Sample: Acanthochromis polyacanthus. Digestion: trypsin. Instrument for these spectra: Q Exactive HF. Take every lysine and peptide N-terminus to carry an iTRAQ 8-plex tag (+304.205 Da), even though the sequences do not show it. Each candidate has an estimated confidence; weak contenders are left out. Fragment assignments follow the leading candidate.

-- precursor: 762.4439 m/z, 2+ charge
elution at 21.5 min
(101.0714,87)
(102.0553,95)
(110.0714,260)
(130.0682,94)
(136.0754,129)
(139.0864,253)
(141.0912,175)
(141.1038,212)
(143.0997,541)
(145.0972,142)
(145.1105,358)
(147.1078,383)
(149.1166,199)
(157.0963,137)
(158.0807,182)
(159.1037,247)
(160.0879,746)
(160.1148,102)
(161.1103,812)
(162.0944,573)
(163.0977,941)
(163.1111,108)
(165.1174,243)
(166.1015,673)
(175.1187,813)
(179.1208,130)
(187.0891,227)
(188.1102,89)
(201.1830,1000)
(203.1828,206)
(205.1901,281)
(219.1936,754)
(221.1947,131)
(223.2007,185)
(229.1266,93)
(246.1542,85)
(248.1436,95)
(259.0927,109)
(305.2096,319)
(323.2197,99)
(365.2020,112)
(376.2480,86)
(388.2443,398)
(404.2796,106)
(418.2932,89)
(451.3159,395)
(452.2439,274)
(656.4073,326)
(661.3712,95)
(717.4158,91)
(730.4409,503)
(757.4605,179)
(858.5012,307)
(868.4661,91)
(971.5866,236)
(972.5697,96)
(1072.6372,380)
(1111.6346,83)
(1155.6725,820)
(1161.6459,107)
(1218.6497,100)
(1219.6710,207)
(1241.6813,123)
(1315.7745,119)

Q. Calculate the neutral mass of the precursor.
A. 1522.873 Da. Working: subtract the proton mass 1.00728 from the m/z, then multiply by 2.

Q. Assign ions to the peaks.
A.
| m/z | ion |
|---|---|
| 175.12 | y1+ |
| 246.15 | y2+ |
| 656.41 | y6+ |
| 757.46 | y7+ |
| 858.50 | y8+ |
| 971.59 | y9+ |
| 1072.64 | y10+ |
| 452.24 | b1+ |
| 868.47 | b5+ |
| 229.13 | y2-NH3+ |
| 1161.65 | b8-H2O+ |
| 730.44 | parent-CH4SO++ |
| 305.21 | tag ion |

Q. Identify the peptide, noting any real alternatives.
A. M(ox)TLTTPTIVAR
Chance of being right: 99%

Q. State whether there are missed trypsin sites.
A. No missed sites.

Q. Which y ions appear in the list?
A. y1, y2, y6, y7, y8, y9 and y10.

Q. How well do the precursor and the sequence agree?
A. theoretical_mz=762.4421; error=+2.4 ppm.

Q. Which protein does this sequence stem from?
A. Nectin cell adhesion molecule 1b (A0A3Q1FJ38), residues 148 to 158.